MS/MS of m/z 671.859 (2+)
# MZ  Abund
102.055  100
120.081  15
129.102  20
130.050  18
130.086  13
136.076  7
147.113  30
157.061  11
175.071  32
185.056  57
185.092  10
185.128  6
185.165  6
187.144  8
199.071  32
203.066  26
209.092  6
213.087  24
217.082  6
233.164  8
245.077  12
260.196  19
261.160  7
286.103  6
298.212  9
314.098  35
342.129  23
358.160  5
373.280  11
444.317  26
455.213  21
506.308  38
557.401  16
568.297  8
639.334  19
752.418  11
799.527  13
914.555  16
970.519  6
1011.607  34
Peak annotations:
147.113 y1+
260.196 y2+
373.280 y3+
444.317 y4+
557.401 y5+
799.527 y7+
914.555 y8+
1011.607 y9+
506.308 y9++
203.066 b2+
129.102 y1-H2O+
130.086 y1-NH3+
185.056 b2-H2O+
314.098 b3-H2O+
175.071 a2+
185.092 internal PD-CO
185.128 internal IA
199.071 internal SE-H2O
213.087 internal PD
217.082 internal SE
245.077 internal DE
298.212 internal LIA
342.129 internal EPD
358.160 internal DEL
455.213 internal PDEL
568.297 internal PDELI
639.334 internal PDELIA
102.055 E immonium
Best match: DSEPDELIALLK (near certain, 99%)
Formula: C59H99N13O22
Calculated monoisotopic mass: 1341.7028 Da
Intensity explained: 86%
Backbone bonds with an ion: 9 of 11
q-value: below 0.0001
From protein: Nitrate/nitrite response regulator protein NarP (narP, B6EJS3)
Taxon: Aliivibrio salmonicida
Neutral mass: 1341.703 Da
Order not shown by the fragments: D1-S2, E6-L7

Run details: The specimen is from Aliivibrio salmonicida LFI1238. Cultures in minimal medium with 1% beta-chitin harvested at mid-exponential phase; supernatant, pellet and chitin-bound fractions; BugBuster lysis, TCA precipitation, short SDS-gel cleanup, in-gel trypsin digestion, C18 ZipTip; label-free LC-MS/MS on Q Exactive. The sample: strain: LFI1238; medium: minimal medium with 1% beta-chitin as sole carbon source; time: mid-exponential phase. Protease used: trypsin. Acquisition details: instrument Q Exactive, fragmentation HCD.